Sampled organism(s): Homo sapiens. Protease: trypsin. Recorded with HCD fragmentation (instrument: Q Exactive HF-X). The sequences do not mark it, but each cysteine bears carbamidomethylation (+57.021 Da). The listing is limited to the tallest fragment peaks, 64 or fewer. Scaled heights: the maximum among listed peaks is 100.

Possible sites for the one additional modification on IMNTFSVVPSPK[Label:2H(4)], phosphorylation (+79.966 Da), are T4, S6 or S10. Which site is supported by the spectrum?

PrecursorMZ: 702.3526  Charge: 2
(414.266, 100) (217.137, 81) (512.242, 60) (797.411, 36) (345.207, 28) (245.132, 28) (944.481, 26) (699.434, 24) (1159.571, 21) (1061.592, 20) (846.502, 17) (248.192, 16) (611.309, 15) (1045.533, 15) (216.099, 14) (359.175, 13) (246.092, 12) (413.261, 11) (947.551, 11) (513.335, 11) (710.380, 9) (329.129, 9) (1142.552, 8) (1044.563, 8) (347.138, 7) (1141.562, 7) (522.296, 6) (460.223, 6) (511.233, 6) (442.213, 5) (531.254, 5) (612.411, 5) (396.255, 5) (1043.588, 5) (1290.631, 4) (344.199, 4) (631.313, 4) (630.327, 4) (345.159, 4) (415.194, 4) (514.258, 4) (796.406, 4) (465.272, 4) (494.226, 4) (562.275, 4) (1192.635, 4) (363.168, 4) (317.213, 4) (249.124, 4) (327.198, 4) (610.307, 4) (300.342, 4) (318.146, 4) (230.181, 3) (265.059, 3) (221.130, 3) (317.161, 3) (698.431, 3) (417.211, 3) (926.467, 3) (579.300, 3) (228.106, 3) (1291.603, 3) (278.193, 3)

S10 is the modified position, so the peptide reads IMNTFSVVPS[Phospho]PK[Label:2H(4)]. A modification at S10 accounts for y4 at 512.242, y5 at 611.309 and y6 at 710.380, whereas one at S6 does not. Modification at S10 explains y4 at 512.242, y7 at 797.411 and y8 at 944.481; modification at T4 does not.

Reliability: 0.99
Fragment annotation:
414.266,y4-98
217.137,a2
512.242,y4
797.411,y7
245.132,b2
944.481,y8
699.434,y7-98
1159.571,y10
1061.592,y10-98
846.502,y8-98
248.192,y2
611.309,y5
1045.533,y9
216.099,int(NT)
359.175,b3
246.092,int(MN)
947.551,y9-98
513.335,y5-98
710.380,y6
329.129,int(MNT-18)
1142.552,y10-17
347.138,int(MNT)
1141.562,y10-18
460.223,b4
442.213,b4-18
345.159,int(NTF-18)
415.194,y3
514.258,y9-18^2+
1192.635,y11-98
363.168,int(NTF)
317.213,y3-98
249.124,int(TF)
230.181,y2-18
265.059,int(PS[Phospho])
221.130,int(TF-28)
926.467,y8-18